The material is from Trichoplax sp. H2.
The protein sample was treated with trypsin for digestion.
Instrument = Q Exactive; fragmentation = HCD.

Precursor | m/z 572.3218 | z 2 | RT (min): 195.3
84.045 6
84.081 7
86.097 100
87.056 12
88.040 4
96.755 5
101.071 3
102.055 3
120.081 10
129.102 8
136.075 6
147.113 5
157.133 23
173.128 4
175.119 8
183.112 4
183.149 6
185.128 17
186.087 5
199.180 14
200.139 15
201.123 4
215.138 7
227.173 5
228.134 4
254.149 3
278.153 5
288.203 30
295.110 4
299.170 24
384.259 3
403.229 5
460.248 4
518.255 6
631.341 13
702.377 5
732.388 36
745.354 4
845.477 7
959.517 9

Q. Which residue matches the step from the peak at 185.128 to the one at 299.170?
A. Difference 114.042, in line with asparagine (N) (residue mass 114.043).

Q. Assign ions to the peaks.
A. 175.119 -> y1 +R | 288.203 -> y2 +L | 403.229 -> y3 +D | 518.255 -> y4 +D | 631.341 -> y5 +I | 732.388 -> y6 +T | 845.477 -> y7 +L | 959.517 -> y8 +N | 185.128 -> b2 +LA | 299.170 -> b3 +N | 157.133 -> a2 | 186.087 -> internal AN | 200.139 -> internal NL-CO | 215.138 -> internal LT | 228.134 -> internal NL | 86.097 -> Imm-L/I | 87.056 -> Imm-N | 88.040 -> Imm-D

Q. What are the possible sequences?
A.
1) LANLTIDDLR, 99%

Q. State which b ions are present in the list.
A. b2 and b3.

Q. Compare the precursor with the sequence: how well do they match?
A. -0.4 ppm, based on a calculated m/z of 572.3220.